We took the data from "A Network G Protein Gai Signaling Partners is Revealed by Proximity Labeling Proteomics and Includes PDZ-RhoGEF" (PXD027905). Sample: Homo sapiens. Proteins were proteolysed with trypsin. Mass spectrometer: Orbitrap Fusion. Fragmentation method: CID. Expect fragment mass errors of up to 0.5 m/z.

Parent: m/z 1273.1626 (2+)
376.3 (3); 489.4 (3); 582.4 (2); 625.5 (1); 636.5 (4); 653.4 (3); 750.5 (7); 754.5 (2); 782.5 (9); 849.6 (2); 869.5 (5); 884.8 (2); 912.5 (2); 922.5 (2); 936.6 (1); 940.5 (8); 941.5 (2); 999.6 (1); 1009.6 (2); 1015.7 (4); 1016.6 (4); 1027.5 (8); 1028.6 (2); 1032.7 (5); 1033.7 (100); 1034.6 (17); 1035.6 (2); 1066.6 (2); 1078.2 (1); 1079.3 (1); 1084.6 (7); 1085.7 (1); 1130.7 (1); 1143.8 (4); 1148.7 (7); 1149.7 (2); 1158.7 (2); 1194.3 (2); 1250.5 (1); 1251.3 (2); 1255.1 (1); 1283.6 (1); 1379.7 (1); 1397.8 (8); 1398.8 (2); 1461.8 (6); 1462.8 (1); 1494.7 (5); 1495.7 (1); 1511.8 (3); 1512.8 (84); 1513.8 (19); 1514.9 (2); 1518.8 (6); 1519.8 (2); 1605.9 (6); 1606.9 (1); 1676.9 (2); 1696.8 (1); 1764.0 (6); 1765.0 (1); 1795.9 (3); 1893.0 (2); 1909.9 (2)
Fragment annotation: y1 +K[TMT6plex] 376.3; y2 +L 489.4; y3 +F 636.5; y4 +N 750.5; y5 +V 849.6; y6 +S 936.6; y7 +P 1033.7; y8 +D 1148.7; y11 +PSE 1461.8; y12 +G 1518.8; y13 +S 1605.9; y14 +A 1676.9; y15 +S 1764.0; b4 582.4; b5 +A 653.4; b6 +E 782.5; b7 +S 869.5; b8 +A 940.5; b9 +S 1027.5; b10 +G 1084.6; b13 +PSE 1397.8; b14 +D 1512.8; b16 +PS 1696.8; b17 +V 1795.9; b18 +N 1909.9; y7-H2O 1015.7; y7-NH3 1016.6; b8-H2O 922.5; b9-H2O 1009.6; b10-H2O 1066.6; b13-H2O 1379.7; b14-H2O 1494.7; a6 754.5; a8 912.5; b8 M+1 941.5; b9 M+1 1028.6; y7 M+1 1034.6; b10 M+1 1085.7; y8 M+1 1149.7; b13 M+1 1398.8; y11 M+1 1462.8; b14-H2O M+1 1495.7; b14 M+1 1513.8; y12 M+1 1519.8; y13 M+1 1606.9; y15 M+1 1765.0
Possible peptides: {"[TMT6plex]-PGPTAESASGPSEDPSVNFLK[TMT6plex]": "99%"}
Theoretical neutral mass: 2544.3113 Da | Bond coverage: 15 of 20 | Protein's organism: Homo sapiens